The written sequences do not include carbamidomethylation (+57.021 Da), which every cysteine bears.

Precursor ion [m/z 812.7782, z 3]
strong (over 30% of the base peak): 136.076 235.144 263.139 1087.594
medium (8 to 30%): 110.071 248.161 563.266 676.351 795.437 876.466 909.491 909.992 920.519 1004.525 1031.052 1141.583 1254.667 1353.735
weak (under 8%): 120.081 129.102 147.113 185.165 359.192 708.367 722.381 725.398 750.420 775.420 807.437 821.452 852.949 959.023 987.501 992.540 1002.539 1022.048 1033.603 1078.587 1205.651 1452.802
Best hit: YVLGSVLDHVVLHQTVIGEETK, probability 99%
Modified residues: none | Elemental formula: C110H178N28O34 | Share of listed intensity explained: 88% | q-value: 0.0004
Fragment assignments:
147.113	y1
248.161	y2
563.266	y5
676.351	y6
775.420	y7
876.466	y8
1004.525	y9
1141.583	y10
1254.667	y11
1353.735	y12
1452.802	y13
795.437	y14^2
852.949	y15^2
909.491	y16^2
959.023	y17^2
1002.539	y18^2
1031.052	y19^2
1087.594	y20^2
725.398	y20^3
263.139	b2
129.102	y1-H2O
359.192	y3-H2O
987.501	y9-NH3
1078.587	y20-H2O^2
1022.048	b19-NH3^2
235.144	a2
110.071	immonium H
136.076	immonium Y
909.992	y16^2 iso1

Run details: The protease used was trypsin. Instrument: Orbitrap Exploris 480, HCD.